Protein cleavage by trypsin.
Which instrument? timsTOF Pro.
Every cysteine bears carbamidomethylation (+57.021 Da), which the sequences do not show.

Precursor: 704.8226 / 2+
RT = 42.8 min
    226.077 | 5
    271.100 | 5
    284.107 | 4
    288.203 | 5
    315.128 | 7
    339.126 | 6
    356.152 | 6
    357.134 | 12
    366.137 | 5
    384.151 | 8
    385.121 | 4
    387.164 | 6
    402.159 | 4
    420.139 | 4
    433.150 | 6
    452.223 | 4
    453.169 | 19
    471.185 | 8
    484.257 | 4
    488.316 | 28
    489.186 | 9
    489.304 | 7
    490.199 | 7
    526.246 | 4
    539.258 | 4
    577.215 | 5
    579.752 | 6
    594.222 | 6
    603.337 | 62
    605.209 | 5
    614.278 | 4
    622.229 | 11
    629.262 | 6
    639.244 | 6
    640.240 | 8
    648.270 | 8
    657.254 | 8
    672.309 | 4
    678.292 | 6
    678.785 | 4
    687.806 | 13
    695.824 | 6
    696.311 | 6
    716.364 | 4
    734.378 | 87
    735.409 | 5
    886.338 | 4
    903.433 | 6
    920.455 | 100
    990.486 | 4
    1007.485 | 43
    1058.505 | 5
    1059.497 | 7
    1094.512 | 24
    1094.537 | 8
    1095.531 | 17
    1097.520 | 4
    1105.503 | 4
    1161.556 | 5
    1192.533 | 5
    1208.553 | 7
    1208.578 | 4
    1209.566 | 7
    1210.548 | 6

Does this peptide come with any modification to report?
The answer is no.

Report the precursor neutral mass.
Subtract 1.00728 from the m/z and multiply the result by 2: 1407.631 Da.

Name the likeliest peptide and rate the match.
EANSSWMDTVIR
Confidence: 99%
Also possible: none

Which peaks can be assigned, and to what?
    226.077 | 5 unassigned
    271.100 | 5 unassigned
    284.107 | 4 unassigned
    288.203 | 5 y2
    315.128 | 7 b3
    339.126 | 6 unassigned
    356.152 | 6 unassigned
    357.134 | 12 unassigned
    366.137 | 5 unassigned
    384.151 | 8 b4-H2O
    385.121 | 4 unassigned
    387.164 | 6 unassigned
    402.159 | 4 b4
    420.139 | 4 unassigned
    433.150 | 6 int(WMD)
    452.223 | 4 y7-NH3 2+
    453.169 | 19 unassigned
    471.185 | 8 b5-H2O
    484.257 | 4 unassigned
    488.316 | 28 y4
    489.186 | 9 b5
    489.304 | 7 unassigned
    490.199 | 7 unassigned
    526.246 | 4 unassigned
    539.258 | 4 y9-NH3 2+
    577.215 | 5 unassigned
    579.752 | 6 unassigned
    594.222 | 6 unassigned
    603.337 | 62 y5
    605.209 | 5 unassigned
    614.278 | 4 unassigned
    622.229 | 11 unassigned
    629.262 | 6 unassigned
    639.244 | 6 unassigned
    640.240 | 8 unassigned
    648.270 | 8 unassigned
    657.254 | 8 b6-H2O
    672.309 | 4 unassigned
    678.292 | 6 unassigned
    678.785 | 4 unassigned
    687.806 | 13 unassigned
    695.824 | 6 precursor-H2O 2+
    696.311 | 6 precursor-NH3 2+
    716.364 | 4 y6-H2O
    734.378 | 87 y6
    735.409 | 5 unassigned
    886.338 | 4 unassigned
    903.433 | 6 y7-NH3
    920.455 | 100 y7
    990.486 | 4 y8-NH3
    1007.485 | 43 y8
    1058.505 | 5 unassigned
    1059.497 | 7 unassigned
    1094.512 | 24 unassigned
    1094.537 | 8 y9
    1095.531 | 17 unassigned
    1097.520 | 4 unassigned
    1105.503 | 4 unassigned
    1161.556 | 5 unassigned
    1192.533 | 5 unassigned
    1208.553 | 7 unassigned
    1208.578 | 4 y10
    1209.566 | 7 unassigned
    1210.548 | 6 unassigned

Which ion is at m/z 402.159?
For m/z 402.159, the assignment is b4: the first 4 residues (EANS), charge 1+.